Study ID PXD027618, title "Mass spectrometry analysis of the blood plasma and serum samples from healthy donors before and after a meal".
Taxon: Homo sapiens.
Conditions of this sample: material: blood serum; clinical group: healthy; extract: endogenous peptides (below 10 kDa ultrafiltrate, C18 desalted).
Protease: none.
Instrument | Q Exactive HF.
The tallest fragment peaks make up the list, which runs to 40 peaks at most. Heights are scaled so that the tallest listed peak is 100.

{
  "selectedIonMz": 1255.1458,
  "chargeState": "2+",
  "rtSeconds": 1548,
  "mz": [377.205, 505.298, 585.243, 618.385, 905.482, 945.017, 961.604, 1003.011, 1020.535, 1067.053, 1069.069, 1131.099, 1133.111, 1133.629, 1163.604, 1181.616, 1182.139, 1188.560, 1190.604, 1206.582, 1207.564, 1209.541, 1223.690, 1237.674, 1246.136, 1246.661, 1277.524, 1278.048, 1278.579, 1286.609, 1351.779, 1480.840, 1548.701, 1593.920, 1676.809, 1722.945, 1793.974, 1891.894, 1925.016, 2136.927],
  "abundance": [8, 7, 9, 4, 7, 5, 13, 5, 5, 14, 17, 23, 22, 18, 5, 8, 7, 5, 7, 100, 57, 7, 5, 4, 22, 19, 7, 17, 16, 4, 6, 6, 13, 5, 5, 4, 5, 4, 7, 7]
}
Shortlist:
1. [Acetyl]-SDKPDMAEIEKFDKSKLKKTE, near certain, 99%
Mods: acetylation on the N-terminus | Molecular formula: C109H181N27O38S | Monoisotopic mass: 2508.2782 Da | Precursor error: -0.4 ppm | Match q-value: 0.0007 | From protein: Thymosin beta-4 (TMSB4X, P62328) | Residues: 2-22 | Taxon: Homo sapiens
Fragment annotation: 377.205 y3; 505.298 y4; 585.243 b5; 618.385 y5; 961.604 y8; 1003.011 b17^2; 1020.535 y17^2; 1067.053 b18^2; 1069.069 y18^2; 1131.099 b19^2; 1133.111 y19^2; 1181.616 b20^2; 1190.604 y20^2; 1223.690 y10; 1246.136 precursor-18^2; 1286.609 b11; 1351.779 y11; 1480.840 y12; 1548.701 b13; 1593.920 y13; 1676.809 b14; 1722.945 y14; 1793.974 y15; 1891.894 b16; 1925.016 y16